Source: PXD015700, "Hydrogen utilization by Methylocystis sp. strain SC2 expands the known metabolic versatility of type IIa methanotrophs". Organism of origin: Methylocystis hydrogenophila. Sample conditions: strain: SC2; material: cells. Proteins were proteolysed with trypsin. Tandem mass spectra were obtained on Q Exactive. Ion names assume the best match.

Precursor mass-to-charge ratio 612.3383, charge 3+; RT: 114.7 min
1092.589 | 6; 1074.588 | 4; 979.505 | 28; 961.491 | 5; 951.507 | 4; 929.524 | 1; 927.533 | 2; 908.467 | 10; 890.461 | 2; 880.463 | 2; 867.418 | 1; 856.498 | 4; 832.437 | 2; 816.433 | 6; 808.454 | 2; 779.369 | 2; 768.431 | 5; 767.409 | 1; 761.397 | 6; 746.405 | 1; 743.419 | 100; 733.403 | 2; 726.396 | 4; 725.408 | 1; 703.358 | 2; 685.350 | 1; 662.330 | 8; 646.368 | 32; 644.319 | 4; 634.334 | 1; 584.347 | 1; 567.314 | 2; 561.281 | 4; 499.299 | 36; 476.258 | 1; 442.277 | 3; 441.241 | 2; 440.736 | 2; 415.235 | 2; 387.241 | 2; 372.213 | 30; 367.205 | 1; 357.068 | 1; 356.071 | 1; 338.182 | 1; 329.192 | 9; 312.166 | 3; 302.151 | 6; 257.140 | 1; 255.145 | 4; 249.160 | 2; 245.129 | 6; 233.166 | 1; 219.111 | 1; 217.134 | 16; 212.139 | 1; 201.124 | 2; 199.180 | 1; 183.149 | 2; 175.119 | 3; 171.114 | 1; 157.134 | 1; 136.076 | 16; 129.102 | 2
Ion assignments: 136.076 -> imm Y | 171.114 -> internal GL | 175.119 -> y1+ | 201.124 -> internal TV | 217.134 -> internal PF-CO | 219.111 -> internal FA | 245.129 -> internal PF | 249.160 -> a2+ | 255.145 -> y2-NH3+ | 302.151 -> internal PFG | 312.166 -> y3-NH3+ | 329.192 -> y3+ | 338.182 -> internal HTV | 372.213 -> y7++ | 415.235 -> internal LPFG | 442.277 -> y4+ | 499.299 -> y5+ | 561.281 -> b4+ | 634.334 -> a5+ | 644.319 -> b5-H2O+ | 646.368 -> y6+ | 662.330 -> b5+ | 726.396 -> y7-NH3+ | 733.403 -> a6+ | 743.419 -> y7+ | 761.397 -> b6+ | 856.498 -> y8+ | 890.461 -> b7-H2O+ | 908.467 -> b7+ | 927.533 -> y9+ | 951.507 -> a8+ | 961.491 -> b8-H2O+ | 979.505 -> b8+ | 1092.589 -> b9+
Candidates:
#1 YLFHTVFALPFGLGPR (very strong, 99%)
Modified residues: none
Monoisotopic mass: 1833.9930 Da
Mass error: +0.0 ppm
Backbone bonds with an ion: 11 of 15
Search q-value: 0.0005
Protein: Fatty acid hydroxylase (EHO51_09970, A0A3G8M582)
Order not shown by the fragments: Y1-H4, G14-P15